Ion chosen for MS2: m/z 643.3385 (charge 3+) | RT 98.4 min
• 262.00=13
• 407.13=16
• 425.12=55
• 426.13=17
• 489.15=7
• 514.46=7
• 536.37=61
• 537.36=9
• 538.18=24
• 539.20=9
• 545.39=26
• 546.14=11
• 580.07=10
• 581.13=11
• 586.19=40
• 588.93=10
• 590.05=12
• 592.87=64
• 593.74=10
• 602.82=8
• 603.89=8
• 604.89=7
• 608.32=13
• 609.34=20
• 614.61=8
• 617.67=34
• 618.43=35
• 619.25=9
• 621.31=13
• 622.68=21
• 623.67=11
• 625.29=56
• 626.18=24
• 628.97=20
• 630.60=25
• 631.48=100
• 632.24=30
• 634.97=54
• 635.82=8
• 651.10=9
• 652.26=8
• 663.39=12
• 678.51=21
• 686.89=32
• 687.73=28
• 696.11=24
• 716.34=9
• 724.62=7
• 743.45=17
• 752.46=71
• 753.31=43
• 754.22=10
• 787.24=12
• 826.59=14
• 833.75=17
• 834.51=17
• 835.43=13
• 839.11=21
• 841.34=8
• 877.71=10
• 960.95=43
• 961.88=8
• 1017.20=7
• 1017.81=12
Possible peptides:
  [Carbamidomethyl]-AMTTGAIAAMLSTILYSR (0.40)
Assigned peaks:
* 262.00 = y2
* 425.12 = y3
* 538.18 = y4
* 651.10 = y5
* 590.05 = b6
* 489.15 = b10 2+
* 545.39 = b11 2+
* 588.93 = b12 2+
* 833.75 = b16 2+
* 877.71 = b17 2+
* 407.13 = y3-H2O
* 536.37 = b11-H2O 2+
* 686.89 = b14-H2O 2+
* 743.45 = b15-H2O 2+
* 752.46 = y6 or b15 2+
* 426.13 = y3 M+1
* 539.20 = y4 M+1

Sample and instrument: Enzymatic digestion was performed using trypsin. Fragment ions were generated by CID. Fragments were measured at unit resolution, so match them within 0.5 m/z.